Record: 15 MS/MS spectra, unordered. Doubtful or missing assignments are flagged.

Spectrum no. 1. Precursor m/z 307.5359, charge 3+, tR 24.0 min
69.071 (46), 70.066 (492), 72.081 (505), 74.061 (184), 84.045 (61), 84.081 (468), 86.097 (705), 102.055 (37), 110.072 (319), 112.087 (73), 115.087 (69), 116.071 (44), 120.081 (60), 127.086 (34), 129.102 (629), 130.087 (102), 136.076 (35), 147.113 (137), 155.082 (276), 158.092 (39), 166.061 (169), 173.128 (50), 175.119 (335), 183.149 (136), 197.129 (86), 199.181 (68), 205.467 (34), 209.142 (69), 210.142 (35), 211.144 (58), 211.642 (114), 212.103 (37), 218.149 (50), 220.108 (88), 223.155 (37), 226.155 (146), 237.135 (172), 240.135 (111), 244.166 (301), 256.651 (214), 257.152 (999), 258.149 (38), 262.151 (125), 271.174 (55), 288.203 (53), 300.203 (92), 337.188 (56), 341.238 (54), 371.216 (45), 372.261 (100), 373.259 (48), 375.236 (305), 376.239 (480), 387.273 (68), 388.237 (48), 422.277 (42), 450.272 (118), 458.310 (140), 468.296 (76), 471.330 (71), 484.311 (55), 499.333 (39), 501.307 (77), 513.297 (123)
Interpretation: no reliable match

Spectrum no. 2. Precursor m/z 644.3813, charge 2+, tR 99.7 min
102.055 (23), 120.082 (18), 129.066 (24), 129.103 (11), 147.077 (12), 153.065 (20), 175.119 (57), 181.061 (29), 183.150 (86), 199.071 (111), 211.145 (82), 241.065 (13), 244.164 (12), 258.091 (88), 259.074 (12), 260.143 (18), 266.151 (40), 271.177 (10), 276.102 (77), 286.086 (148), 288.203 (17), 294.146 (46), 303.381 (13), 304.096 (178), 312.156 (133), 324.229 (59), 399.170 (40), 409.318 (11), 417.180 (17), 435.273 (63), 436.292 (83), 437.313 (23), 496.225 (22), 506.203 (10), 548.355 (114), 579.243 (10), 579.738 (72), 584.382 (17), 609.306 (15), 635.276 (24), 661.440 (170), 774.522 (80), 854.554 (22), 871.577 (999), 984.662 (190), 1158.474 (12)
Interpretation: E[Methyl]C[Carbamidomethyl]LPLIIFLR
Estimated confidence: fairly confident, 90%
Peak annotations: 120.082 [imm. F], 175.119 [y1+], 183.150 [LP-CO internal], 211.145 [LP internal], 271.177 [y2-NH3+], 276.102 [a2+], 286.086 [b2-H2O+], 288.203 [y2+], 304.096 [b2+], 324.229 [LPL internal], 399.170 [b3-H2O+], 417.180 [b3+], 435.273 [y3+], 436.292 [y7++], 437.313 [LPLI internal], 496.225 [b4-H2O+], 548.355 [y4+], 584.382 [PLIIF internal], 609.306 [b5-H2O+], 661.440 [y5+], 774.522 [y6+], 854.554 [y7-NH3+], 871.577 [y7+], 984.662 [y8+]

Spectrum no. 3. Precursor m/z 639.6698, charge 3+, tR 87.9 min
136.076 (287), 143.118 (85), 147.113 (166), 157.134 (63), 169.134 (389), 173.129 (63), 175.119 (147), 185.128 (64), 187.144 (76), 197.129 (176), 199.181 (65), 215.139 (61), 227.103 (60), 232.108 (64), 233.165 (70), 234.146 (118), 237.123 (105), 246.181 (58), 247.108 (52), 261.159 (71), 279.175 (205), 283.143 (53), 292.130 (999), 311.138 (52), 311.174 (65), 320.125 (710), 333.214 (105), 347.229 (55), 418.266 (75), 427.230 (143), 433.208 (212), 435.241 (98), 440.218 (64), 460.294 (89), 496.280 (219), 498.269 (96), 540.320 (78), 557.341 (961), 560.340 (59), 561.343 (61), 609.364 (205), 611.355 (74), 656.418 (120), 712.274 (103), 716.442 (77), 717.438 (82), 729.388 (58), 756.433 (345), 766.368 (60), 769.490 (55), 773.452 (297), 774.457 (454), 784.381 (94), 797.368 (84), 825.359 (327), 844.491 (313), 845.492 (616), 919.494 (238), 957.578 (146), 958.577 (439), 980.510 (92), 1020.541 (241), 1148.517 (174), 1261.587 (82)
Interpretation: PVNEKDTLTYFIYSVK
Estimated confidence: confident, 99%
Peak annotations: 136.076 [imm. Y], 147.113 [y1+], 169.134 [a2+], 197.129 [b2+], 246.181 [y2+], 311.174 [b3+], 333.214 [y3+], 440.218 [b4+], 496.280 [y4+], 609.364 [y5+], 756.433 [y6+], 766.368 [b7-H2O+], 784.381 [b7+], 919.494 [y7+], 980.510 [b9-H2O+], 1020.541 [y8+]

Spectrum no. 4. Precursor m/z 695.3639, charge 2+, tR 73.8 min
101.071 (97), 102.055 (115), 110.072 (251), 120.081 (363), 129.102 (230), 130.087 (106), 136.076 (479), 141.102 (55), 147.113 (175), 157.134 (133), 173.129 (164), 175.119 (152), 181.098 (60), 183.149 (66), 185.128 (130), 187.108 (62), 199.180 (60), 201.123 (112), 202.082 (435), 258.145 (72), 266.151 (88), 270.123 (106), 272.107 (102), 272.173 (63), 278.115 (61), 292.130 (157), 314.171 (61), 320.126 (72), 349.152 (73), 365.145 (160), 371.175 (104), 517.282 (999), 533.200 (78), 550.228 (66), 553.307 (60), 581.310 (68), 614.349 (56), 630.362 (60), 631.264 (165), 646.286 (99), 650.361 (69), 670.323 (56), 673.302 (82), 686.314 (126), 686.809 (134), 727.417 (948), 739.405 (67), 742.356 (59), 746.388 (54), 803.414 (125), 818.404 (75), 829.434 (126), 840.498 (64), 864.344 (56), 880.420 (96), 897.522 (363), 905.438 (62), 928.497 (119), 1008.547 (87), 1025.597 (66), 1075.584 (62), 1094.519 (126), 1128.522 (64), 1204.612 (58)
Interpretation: SNYQGLPLPC[Propionamide]VK
Estimated confidence: leaning, 70%
Peak annotations: 101.071 [imm. Q], 129.102 [y1-H2O+], 130.087 [y1-NH3+], 136.076 [imm. Y], 147.113 [y1+], 202.082 [b2+], 272.107 [PC[Propionamide] internal], 278.115 [NY internal], 292.130 [YQ internal], 349.152 [YQG internal], 365.145 [b3+], 371.175 [PC[Propionamide]V internal], 517.282 [y4+], 533.200 [b5-NH3+], 550.228 [b5+], 581.310 [PLPC[Propionamide]V internal], 630.362 [y5+], 646.286 [b6-NH3+], 727.417 [y6+], 742.356 [b7-H2O+], 840.498 [y7+], 897.522 [y8+], 1008.547 [y9-NH3+], 1025.597 [y9+]

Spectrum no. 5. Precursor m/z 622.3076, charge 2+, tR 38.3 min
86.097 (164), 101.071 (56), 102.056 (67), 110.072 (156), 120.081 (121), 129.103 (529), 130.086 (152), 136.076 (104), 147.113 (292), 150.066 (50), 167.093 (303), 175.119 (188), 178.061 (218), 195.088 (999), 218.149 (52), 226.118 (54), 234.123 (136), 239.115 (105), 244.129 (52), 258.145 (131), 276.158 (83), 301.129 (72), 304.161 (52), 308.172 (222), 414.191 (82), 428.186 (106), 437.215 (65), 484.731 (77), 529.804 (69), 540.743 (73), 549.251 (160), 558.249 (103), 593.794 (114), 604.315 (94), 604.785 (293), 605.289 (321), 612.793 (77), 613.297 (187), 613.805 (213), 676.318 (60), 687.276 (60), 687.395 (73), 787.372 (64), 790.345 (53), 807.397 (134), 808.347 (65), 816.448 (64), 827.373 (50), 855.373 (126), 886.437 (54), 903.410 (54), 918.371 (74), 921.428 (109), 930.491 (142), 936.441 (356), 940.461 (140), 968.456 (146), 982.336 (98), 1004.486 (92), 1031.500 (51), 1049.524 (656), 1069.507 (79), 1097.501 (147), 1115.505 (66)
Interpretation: unknown

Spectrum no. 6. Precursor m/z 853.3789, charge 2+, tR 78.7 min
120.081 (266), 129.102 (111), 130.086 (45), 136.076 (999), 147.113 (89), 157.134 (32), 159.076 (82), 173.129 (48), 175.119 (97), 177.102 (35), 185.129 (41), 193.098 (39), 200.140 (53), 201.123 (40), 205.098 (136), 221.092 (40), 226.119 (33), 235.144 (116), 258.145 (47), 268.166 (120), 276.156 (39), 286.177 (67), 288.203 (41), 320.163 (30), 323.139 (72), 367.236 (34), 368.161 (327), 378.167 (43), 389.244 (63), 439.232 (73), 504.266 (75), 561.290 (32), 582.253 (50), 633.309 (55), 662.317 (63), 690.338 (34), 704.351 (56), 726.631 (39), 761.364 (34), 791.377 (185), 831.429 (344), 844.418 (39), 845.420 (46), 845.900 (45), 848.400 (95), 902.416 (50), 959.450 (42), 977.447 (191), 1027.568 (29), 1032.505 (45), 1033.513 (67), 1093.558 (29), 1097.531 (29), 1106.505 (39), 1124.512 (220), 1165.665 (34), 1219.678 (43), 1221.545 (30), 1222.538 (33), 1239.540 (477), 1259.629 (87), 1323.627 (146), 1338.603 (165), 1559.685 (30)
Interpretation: FGYVDFE[Carbamidomethyl]SAEDLEK
Estimated confidence: leaning, 65%
Peak annotations: 120.081 [imm. F], 129.102 [y1-H2O+], 130.086 [y1-NH3+], 136.076 [imm. Y], 147.113 [y1+], 159.076 [SA internal], 177.102 [a2+], 193.098 [GY-CO internal], 205.098 [b2+], 221.092 [GY internal], 258.145 [y2-H2O+], 276.156 [y2+], 320.163 [GYV internal], 368.161 [b3+], 378.167 [YVD internal], 389.244 [y3+], 504.266 [y4+], 582.253 [b5+], 633.309 [y5+], 704.351 [y6+], 791.377 [y7+], 977.447 [y8+], 1106.505 [y9-H2O+], 1124.512 [y9+], 1239.540 [y10+], 1338.603 [y11+]

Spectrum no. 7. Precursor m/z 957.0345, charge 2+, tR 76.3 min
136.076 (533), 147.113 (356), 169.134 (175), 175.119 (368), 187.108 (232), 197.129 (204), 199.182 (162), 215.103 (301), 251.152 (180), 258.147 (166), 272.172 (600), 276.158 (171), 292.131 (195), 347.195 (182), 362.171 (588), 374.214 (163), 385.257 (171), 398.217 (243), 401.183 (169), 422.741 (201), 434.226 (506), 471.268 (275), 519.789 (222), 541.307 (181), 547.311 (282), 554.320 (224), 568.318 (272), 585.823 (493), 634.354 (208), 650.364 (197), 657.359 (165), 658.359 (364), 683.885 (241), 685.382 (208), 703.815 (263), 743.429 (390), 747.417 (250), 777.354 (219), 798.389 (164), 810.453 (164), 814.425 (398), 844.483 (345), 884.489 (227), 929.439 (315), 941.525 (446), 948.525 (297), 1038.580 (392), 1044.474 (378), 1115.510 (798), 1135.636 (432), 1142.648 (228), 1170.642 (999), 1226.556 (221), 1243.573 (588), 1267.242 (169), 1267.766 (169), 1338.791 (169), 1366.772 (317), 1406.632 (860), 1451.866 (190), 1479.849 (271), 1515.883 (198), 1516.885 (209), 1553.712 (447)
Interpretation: RIHFPLATYAPVISAEK
Estimated confidence: confident, 99%
Peak annotations: 136.076 [imm. Y], 147.113 [y1+], 258.147 [y2-H2O+], 276.158 [y2+], 347.195 [y3+], 398.217 [IHF internal], 434.226 [y4+], 541.307 [b9-H2O++], 547.311 [y5+], 554.320 [b4+], 585.823 [b10++], 634.354 [b11++], 683.885 [b12++], 743.429 [y7+], 810.453 [b15-H2O++], 948.525 [precursor-NH3++], 1142.648 [a10+], 1170.642 [b10+], 1366.772 [b12+], 1479.849 [b13+]

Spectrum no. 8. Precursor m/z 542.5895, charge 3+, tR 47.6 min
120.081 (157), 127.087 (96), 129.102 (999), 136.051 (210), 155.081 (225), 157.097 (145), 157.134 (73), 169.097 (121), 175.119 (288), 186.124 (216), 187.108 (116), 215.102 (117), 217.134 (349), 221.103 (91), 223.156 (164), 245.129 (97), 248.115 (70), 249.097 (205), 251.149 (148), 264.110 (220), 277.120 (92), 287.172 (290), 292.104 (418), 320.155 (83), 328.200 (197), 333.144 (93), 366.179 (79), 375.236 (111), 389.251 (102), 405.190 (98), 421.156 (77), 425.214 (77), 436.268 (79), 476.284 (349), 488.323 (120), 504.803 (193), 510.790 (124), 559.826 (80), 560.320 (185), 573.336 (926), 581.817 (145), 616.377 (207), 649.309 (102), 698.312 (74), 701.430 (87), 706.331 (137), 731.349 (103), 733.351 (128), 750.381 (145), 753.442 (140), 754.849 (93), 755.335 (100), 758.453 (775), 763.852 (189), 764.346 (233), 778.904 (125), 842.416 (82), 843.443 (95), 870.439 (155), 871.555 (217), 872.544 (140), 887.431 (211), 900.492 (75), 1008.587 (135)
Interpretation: VDNDENE[Carbamidomethyl]HQLSLR
Estimated confidence: doubtful, 15%
Could also be: VDNDE[Carbamidomethyl]NEHQLSLR (doubtful, 15%); VDND[Carbamidomethyl]ENEHQLSLR (doubtful, 10%)
Peak annotations, taking the likeliest candidate: 175.119 [y1+], 187.108 [a2+], 215.102 [b2+], 375.236 [y3+], 488.323 [y4+], 616.377 [y5+], 649.309 [y10++], 706.331 [y11++], 753.442 [y6+], 754.849 [y12-H2O++], 755.335 [y12-NH3++], 763.852 [y12++]

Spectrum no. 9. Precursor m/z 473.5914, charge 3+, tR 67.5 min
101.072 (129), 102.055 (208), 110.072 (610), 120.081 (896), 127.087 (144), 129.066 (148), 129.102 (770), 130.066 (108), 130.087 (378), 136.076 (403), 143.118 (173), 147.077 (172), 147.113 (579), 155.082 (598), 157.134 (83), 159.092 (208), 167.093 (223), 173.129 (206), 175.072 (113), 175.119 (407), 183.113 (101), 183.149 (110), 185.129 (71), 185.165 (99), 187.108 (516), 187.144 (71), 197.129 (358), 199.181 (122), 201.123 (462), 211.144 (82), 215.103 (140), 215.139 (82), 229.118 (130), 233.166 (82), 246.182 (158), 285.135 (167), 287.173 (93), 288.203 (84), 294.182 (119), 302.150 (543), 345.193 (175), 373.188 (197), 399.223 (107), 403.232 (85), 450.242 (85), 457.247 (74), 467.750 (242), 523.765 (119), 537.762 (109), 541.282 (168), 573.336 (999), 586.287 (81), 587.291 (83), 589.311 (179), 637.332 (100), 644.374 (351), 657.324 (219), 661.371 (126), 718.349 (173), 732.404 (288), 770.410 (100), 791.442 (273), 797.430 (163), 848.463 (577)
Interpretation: [Glu->pyro-Glu]-ELLFHHEWVVK
Estimated confidence: tentative, 60%
Peak annotations: 102.055 [imm. E], 110.072 [imm. H], 120.081 [imm. F], 129.102 [y1-H2O+], 130.087 [y1-NH3+], 147.113 [y1+], 159.092 [imm. W], 173.129 [y3++], 197.129 [a2+], 246.182 [y2+], 399.223 [y6++], 467.750 [y7++], 537.762 [b8++], 541.282 [y8++], 587.291 [b9++], 589.311 [y9-NH3++], 797.430 [y6+]

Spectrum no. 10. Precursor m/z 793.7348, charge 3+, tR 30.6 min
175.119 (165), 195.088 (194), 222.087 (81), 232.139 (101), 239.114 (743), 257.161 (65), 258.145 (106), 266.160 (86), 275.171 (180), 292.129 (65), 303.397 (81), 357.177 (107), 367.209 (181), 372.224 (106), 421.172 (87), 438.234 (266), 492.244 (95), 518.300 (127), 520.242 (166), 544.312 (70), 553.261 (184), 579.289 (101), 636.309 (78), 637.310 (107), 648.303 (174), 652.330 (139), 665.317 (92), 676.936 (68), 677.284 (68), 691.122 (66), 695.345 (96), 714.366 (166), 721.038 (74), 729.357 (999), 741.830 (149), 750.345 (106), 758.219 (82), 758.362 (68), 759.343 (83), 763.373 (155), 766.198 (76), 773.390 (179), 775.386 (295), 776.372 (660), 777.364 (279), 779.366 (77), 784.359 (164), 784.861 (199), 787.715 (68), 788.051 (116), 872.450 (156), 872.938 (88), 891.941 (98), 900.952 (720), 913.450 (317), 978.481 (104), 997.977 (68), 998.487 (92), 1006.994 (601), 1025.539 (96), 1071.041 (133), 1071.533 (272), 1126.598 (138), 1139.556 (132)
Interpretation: THKPDPGTPQH[Carbamidomethyl]TSSRPPEPQK
Estimated confidence: tentative, 40%
Peak annotations: 239.114 [b2+], 257.161 [y2-H2O+], 258.145 [y2-NH3+], 275.171 [y2+], 367.209 [b3+], 372.224 [y3+], 438.234 [KPDP internal], 579.289 [b5+], 714.366 [y19+++], 773.390 [y13++], 788.051 [precursor-NH3+++], 891.941 [y16-H2O++], 900.952 [y16++], 913.450 [b9-H2O+], 998.487 [y18-NH3++], 1006.994 [y18++], 1025.539 [y9+], 1071.041 [y19++], 1071.533 [y19++ isotope]

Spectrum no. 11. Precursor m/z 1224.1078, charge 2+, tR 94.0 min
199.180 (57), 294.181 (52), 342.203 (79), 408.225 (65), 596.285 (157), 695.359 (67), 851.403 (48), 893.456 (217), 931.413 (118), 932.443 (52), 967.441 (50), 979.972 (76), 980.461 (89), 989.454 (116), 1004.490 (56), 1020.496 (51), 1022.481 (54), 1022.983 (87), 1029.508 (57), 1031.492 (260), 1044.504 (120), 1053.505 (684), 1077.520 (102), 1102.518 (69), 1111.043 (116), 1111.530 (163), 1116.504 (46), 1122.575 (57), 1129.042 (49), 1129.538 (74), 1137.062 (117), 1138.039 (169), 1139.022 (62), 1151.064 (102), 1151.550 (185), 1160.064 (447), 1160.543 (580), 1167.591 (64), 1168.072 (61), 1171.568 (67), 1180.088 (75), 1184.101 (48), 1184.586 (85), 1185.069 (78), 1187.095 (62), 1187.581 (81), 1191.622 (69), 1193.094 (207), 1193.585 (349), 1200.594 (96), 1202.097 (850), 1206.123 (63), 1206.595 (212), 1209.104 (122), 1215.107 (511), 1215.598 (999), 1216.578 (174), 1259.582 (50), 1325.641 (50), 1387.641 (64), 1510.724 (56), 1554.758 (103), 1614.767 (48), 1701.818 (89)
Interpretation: unassigned

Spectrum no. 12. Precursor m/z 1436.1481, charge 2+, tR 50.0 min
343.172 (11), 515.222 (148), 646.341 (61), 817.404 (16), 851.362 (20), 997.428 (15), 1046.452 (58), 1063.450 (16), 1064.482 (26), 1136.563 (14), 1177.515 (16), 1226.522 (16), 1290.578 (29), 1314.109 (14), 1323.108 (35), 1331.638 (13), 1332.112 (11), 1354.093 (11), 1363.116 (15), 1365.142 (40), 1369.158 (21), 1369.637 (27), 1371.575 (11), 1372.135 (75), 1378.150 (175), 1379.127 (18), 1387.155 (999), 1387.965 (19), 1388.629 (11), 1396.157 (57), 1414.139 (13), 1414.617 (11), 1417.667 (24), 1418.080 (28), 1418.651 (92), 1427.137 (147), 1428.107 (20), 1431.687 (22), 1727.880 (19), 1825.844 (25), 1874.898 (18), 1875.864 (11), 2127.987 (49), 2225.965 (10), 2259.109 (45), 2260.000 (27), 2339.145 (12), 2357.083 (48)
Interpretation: RGEGDAPFSEPGTTSTQRPSS[Phospho]PETATK
Estimated confidence: leaning, 80%
Could also be: RGEGDAPFSEPGTTSTQRPS[Phospho]SPETATK (doubtful, 10%)
Peak annotations, taking the likeliest candidate: 343.172 [b3+], 515.222 [b5+], 646.341 [y6+], 851.362 [b17-NH3++], 997.428 [y9+], 1046.452 [b10+], 1064.482 [b21-H3PO4++], 1177.515 [b23-H3PO4++], 1226.522 [b23++], 1314.109 [b26-H3PO4++], 1354.093 [b26-H2O++], 1363.116 [b26++], 1387.155 [precursor-H3PO4++], 1427.137 [precursor-H2O++], 1727.880 [y17-H3PO4+], 1825.844 [y17+], 1874.898 [b18+], 2127.987 [b21-H3PO4+], 2225.965 [b21+], 2259.109 [y22-H3PO4+], 2357.083 [y22+]

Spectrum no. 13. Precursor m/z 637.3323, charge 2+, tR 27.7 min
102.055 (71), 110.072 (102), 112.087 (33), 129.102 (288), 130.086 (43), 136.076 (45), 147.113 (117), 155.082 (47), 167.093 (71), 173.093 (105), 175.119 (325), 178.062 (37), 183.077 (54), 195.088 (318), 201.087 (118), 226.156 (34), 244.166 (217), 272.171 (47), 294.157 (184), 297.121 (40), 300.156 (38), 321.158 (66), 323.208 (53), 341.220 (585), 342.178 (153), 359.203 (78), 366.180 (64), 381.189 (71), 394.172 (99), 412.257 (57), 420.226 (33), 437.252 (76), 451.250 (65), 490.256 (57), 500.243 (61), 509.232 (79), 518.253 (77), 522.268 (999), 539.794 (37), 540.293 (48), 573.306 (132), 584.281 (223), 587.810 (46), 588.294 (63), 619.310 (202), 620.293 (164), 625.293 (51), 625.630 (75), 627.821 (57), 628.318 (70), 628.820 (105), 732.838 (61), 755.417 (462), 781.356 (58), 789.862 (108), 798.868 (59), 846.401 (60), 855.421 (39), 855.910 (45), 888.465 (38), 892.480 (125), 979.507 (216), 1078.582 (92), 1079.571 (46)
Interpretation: GHVSHPQINQR as its M+1 isotope
Estimated confidence: confident, 99%
Peak annotations: 110.072 [imm. H], 112.087 [imm. R-NH3], 167.093 [a2+], 175.119 [y1+], 195.088 [b2+], 294.157 [b3+], 381.189 [b4+], 490.256 [y8++], 500.243 [b5-H2O+], 518.253 [b5+], 539.794 [y9++], 540.293 [y9++ isotope], 627.821 [precursor-H2O++], 628.318 [precursor-NH3++], 628.820 [precursor-NH3++ isotope], 755.417 [y6+], 892.480 [y7+], 979.507 [y8+], 1078.582 [y9+]

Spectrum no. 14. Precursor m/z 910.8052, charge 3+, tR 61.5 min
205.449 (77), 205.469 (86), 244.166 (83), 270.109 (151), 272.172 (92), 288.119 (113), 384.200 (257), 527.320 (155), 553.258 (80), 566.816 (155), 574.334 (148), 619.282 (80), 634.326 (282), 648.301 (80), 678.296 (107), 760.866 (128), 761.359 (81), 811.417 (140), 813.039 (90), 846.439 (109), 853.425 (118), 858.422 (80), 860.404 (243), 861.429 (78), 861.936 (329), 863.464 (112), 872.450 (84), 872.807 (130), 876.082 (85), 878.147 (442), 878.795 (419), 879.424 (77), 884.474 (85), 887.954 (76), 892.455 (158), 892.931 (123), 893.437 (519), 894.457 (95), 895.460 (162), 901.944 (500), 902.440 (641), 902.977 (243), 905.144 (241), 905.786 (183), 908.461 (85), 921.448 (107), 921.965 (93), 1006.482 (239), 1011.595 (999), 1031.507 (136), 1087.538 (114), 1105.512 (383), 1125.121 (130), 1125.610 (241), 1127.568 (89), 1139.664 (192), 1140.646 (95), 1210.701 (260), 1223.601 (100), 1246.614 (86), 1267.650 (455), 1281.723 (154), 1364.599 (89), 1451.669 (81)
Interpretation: RGTS[Phospho]PVTQVKDEAAAQPLNLSSRPK
Estimated confidence: fairly confident, 85%
Peak annotations: 244.166 [y2+], 384.200 [b4-H3PO4+], 574.334 [y5+], 678.296 [b6+], 760.866 [b14++], 811.417 [b16-H3PO4++], 860.404 [b16++], 878.147 [precursor-H3PO4+++], 905.144 [precursor-NH3+++], 1006.482 [b9+], 1011.595 [y9+], 1125.121 [y21++], 1139.664 [y10+], 1210.701 [y11+], 1281.723 [y12+]

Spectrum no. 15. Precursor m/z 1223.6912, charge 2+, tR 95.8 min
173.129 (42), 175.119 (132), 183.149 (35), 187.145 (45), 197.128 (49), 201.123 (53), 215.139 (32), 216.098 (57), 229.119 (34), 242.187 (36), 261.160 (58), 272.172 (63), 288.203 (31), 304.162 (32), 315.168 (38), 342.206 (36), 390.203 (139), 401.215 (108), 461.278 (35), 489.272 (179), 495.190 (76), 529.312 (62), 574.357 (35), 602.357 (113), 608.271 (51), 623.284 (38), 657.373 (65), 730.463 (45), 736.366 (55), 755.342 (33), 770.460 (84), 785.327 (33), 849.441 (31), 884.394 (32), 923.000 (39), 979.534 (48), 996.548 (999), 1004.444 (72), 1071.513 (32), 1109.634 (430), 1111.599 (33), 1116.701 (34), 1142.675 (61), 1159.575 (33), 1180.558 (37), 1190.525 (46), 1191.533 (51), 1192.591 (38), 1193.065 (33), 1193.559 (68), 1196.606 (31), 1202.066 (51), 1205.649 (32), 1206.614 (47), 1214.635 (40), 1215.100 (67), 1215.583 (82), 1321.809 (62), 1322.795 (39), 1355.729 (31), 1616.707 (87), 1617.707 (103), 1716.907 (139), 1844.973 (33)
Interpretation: FLEVIKPFC[Trioxidation]VILPEIQKPER
Estimated confidence: fairly confident, 85%
Peak annotations: 175.119 [y1+], 201.123 [EV-CO internal], 229.119 [EV internal], 242.187 [IK internal], 261.160 [b2+], 304.162 [y2+], 342.206 [LEV internal], 390.203 [b3+], 401.215 [y3+], 461.278 [a4+], 489.272 [b4+], 495.190 [PFC[Trioxidation]V internal], 529.312 [y4+], 574.357 [a5+], 602.357 [b5+], 657.373 [y5+], 770.460 [y6+], 923.000 [y15++], 979.534 [y16++], 996.548 [y8+], 1109.634 [y9+], 1206.614 [b10-H2O+], 1716.907 [y14+]

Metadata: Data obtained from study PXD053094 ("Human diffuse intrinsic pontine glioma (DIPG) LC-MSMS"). The specimen is from Homo sapiens. Whole-cell lysates of DIPG cells immunoprecipitated with anti-Flag affinity gel, eluates run on SDS-PAGE, Coomassie-stained bands excised, in-gel digested and analysed by LC-MS/MS on a Q Exactive HF; database search against human UniProt at 1% FDR. Conditions of this sample: material: anti-Flag immunoprecipitate from whole-cell lysate; extract: Flag affinity pull-down, SDS-PAGE gel bands. Digested with trypsin. The mass spectrometer used was Q Exactive HF, with HCD as the fragmentation method.